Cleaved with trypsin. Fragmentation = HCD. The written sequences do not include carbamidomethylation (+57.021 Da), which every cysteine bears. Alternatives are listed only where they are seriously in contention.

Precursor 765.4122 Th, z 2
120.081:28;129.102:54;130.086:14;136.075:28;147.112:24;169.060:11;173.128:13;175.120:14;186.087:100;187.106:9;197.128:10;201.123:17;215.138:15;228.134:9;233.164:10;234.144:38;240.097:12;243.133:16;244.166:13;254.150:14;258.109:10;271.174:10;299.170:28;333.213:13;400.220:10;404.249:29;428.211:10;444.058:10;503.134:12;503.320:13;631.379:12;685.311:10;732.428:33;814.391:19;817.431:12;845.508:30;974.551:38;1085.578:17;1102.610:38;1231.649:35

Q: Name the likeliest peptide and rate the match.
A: ANIEQELTQVAVSK - secure

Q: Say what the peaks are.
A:
b2 186.087
y1-H2O 129.102
y9 974.551
y2 234.144
y10 1102.610
y11 1231.649
y7 732.428
y8 845.508
y4 404.249
b3 299.170
y1 147.112
y10-NH3 1085.578
int. IE 243.133
int. LT 215.138
y1-NH3 130.086
y5 503.320
y3 333.213
y6 631.379
int. EQ-H2O 240.097
b2-NH3 169.060
b4 428.211
a4 400.220
b6 685.311
int. EQ 258.109
a3 271.174
int. LT-H2O 197.128
int. NI 228.134
int. VS 187.106

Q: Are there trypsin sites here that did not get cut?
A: There are none.

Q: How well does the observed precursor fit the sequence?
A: The expected m/z is 765.4121, making the error +0.1 ppm.